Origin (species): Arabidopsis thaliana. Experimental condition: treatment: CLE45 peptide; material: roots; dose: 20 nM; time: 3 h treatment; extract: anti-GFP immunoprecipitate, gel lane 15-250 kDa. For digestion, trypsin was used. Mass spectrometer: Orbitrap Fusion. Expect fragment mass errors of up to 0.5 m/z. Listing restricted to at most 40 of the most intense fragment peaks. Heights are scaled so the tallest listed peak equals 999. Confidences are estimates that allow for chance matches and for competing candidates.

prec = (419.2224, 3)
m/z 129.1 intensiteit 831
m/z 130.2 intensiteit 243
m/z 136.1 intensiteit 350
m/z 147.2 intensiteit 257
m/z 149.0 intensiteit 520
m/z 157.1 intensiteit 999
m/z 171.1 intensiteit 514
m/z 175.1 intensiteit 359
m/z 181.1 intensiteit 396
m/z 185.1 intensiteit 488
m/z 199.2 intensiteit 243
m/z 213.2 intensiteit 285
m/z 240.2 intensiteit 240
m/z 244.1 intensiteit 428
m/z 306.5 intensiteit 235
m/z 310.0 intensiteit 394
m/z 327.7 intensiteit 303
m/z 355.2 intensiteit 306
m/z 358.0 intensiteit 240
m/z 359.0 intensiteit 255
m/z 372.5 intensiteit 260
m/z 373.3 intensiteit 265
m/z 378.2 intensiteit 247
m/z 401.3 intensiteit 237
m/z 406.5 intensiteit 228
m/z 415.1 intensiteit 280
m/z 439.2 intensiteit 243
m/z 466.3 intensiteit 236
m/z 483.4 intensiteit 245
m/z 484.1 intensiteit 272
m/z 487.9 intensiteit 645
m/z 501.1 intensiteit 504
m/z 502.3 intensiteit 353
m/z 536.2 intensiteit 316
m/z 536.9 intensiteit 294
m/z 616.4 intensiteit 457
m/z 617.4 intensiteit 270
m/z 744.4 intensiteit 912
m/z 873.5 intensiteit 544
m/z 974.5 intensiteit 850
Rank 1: ALPTEKDEQPK
Estimated confidence: near certain, 99%
Mods: none | Molecular formula: C54H90N14O20 | Monoisotopic mass: 1254.6456 Da | Mass error: -0.2 ppm | Share of listed intensity explained: 52% | Backbone bonds with an ion: 8 of 10 | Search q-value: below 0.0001 | Order not shown by the fragments: A1-L2, E8-Q9
Matched peaks: 129.1 is y1-H2O; 147.2 is y1; 157.1 is a2; 185.1 is b2; 244.1 is y2; 355.2 is y3-NH3 or a4; 358.0 is y9³⁺; 378.2 is b7²⁺; 487.9 is y8²⁺; 501.1 is y4; 536.2 is y9²⁺; 616.4 is y5; 744.4 is y6; 873.5 is y7; 974.5 is y8